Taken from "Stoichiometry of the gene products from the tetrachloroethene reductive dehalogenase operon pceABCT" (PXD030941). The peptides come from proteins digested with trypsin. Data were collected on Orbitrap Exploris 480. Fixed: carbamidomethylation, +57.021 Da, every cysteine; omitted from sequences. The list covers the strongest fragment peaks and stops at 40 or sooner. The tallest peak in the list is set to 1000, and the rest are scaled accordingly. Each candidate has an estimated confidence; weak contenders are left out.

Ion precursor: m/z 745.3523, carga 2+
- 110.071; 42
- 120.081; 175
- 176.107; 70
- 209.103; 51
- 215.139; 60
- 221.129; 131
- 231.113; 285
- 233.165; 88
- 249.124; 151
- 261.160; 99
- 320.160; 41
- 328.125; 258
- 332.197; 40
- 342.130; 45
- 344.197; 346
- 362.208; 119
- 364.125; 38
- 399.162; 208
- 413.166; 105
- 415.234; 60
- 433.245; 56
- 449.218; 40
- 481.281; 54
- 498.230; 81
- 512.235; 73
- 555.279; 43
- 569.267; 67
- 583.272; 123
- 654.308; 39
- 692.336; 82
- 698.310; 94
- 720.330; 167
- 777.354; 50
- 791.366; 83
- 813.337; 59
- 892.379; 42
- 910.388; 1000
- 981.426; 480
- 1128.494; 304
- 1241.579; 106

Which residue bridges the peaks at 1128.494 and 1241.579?
Here the gap is 113.085, a match for leucine or isoleucine (L/I) with its residue mass of 113.084.

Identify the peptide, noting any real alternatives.
FTLFAPDEAVAHGD - very high

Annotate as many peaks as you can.
110.071 [imm(H)], 120.081 [imm(F)], 209.103 [internal AH], 215.139 [internal TL], 221.129 [a2], 231.113 [b2-18], 233.165 [internal LF-28], 249.124 [b2], 261.160 [internal LF], 328.125 [y3], 332.197 [internal LFA], 342.130 [internal PDE], 344.197 [b3-18], 362.208 [b3], 399.162 [y4], 413.166 [internal APDE], 433.245 [internal TLFA], 498.230 [y5], 512.235 [internal PDEAV], 569.267 [y6], 583.272 [internal PDEAVA], 698.310 [y7], 813.337 [y8], 892.379 [y9-18], 910.388 [y9], 981.426 [y10], 1128.494 [y11], 1241.579 [y12]

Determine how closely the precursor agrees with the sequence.
Calculated m/z 745.3515 implies an error of +1.0 ppm.

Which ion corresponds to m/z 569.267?
m/z 569.267 represents y6, namely the last 6 residues (AVAHGD), charge 1+.

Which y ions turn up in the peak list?
y3, y4, y5, y6, y7, y8, y9, y10, y11 and y12.

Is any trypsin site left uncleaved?
It has none.